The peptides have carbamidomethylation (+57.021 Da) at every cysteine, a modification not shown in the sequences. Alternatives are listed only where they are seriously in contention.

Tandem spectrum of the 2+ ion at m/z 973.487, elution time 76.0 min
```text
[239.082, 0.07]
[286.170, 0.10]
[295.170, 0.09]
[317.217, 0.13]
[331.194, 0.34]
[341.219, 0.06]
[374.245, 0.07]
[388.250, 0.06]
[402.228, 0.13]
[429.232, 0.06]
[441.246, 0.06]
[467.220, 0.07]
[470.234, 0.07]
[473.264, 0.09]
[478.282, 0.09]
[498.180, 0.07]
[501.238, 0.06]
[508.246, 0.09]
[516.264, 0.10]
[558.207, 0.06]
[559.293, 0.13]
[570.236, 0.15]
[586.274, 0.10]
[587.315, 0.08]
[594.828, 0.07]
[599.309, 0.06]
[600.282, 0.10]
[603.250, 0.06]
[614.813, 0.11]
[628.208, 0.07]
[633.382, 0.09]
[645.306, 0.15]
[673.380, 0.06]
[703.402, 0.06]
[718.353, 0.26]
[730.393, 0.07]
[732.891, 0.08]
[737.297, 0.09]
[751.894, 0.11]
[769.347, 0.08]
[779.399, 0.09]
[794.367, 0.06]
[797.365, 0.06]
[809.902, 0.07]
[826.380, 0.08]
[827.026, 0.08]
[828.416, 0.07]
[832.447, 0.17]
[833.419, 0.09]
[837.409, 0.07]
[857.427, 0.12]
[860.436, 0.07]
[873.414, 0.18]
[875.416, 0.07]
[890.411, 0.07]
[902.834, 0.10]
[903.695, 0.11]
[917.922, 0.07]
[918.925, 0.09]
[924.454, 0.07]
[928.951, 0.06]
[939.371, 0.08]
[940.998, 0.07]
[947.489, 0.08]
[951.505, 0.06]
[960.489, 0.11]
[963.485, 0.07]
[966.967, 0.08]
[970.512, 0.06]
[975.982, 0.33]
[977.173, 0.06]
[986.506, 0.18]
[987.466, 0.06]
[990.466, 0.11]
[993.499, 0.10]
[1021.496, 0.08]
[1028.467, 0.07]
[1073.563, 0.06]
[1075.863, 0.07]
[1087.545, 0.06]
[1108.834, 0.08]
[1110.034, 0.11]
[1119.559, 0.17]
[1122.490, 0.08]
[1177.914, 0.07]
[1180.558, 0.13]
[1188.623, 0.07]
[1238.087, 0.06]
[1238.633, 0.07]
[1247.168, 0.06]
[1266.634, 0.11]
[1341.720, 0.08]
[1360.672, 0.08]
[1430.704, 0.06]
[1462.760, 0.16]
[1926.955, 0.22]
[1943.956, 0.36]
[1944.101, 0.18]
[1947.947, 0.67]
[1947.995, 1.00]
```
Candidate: VVSTEEDLIELMNAAPSK
Certainty: 99%
Mods: none; Theoretical neutral mass: 1944.9714 Da; Explained intensity: 15%; Protein's organism: Flavobacterium johnsoniae; Measured neutral mass: 1944.959 Da; Order not fixed by the main ion series: V1-E5, D7-L8, E10-L11, P16-K18
Peaks accounted for: y3 at 331.194, y4 at 402.228, y5 at 473.264, b5 at 516.264, y6 at 587.315, b6 at 645.306, y7 at 718.353, b8 at 873.414, y9 at 960.489, b9 at 986.506, y10 at 1073.563, y13 at 1430.704

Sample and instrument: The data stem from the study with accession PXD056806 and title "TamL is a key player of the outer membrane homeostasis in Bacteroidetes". The biological material was derived from Flavobacterium johnsoniae. Experimental condition: medium: CYE medium. The digest was prepared with trypsin. Mass spectrometer used: timsTOF Pro.